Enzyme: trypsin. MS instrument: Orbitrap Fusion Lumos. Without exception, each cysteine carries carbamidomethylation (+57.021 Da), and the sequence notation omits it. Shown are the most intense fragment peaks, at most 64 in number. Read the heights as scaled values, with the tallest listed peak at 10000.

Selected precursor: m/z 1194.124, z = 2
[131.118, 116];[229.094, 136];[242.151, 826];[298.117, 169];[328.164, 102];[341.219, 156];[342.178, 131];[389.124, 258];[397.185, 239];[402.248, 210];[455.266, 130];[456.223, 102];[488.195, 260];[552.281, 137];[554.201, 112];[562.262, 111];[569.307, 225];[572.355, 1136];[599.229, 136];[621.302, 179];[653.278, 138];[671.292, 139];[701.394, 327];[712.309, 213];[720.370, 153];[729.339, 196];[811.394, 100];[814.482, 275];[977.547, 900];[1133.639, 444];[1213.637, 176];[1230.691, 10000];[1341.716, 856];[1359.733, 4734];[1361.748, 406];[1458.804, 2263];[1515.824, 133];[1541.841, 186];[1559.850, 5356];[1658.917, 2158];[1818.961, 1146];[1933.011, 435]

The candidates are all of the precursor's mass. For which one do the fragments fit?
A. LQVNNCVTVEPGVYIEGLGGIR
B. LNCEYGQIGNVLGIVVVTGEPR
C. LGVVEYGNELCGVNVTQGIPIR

Answer A: LQVNNCVTVEPGVYIEGLGGIR. Counting the matched b and y ions gives 18 for A, 0 for B and 0 for C.

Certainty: 0.99
Marked peaks: 229.094 [int NN], 242.151 [b2], 328.164 [int VNN], 341.219 [b3], 342.178 [int QVN], 389.124 [int NNC], 402.248 [y4], 455.266 [b4], 456.223 [int QVNN], 488.195 [int VNNC], 552.281 [b5-NH3], 569.307 [b5], 572.355 [y6], 701.394 [y7], 712.309 [b6-NH3], 729.339 [b6], 814.482 [y8], 977.547 [y9], 1133.639 [y11], 1230.691 [y12], 1341.716 [y13-H2O], 1359.733 [y13], 1458.804 [y14], 1541.841 [y15-H2O], 1559.850 [y15], 1658.917 [y16], 1818.961 [y17], 1933.011 [y18]